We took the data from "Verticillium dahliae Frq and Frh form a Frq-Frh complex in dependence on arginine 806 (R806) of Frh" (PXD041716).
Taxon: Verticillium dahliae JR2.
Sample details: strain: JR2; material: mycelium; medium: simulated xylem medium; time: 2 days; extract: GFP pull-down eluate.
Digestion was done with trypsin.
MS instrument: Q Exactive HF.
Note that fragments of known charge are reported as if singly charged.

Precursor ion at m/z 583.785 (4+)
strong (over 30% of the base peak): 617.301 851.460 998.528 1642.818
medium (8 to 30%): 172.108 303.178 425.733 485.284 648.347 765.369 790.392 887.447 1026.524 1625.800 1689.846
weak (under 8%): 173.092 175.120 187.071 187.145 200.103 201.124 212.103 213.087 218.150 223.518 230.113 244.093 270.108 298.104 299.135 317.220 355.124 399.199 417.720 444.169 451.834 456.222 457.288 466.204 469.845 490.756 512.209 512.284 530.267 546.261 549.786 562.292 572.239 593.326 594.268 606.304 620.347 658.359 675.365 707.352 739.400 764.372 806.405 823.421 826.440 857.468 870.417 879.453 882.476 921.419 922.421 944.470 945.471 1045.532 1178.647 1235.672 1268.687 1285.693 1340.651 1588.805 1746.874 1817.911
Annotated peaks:
399.199,y3 +HDK
512.284,y4 +L
739.400,y6 +NI
826.440,y7 +S
1178.647,y11
658.359,y12^2 +H
1588.805,y15 +SAD
530.267,y15^3
1689.846,y16 +T
1817.911,y18 +GA
200.103,b2 +(+57.02)-AA
444.169,b4 +ED
572.239,b6 +AG
707.352,y13-NH3^2
172.108,a2
Assignment: (+57.02)-AAEDAGATSADHPGVVSNILHDK
Chance of being right: 0.35
Competing matches: n/a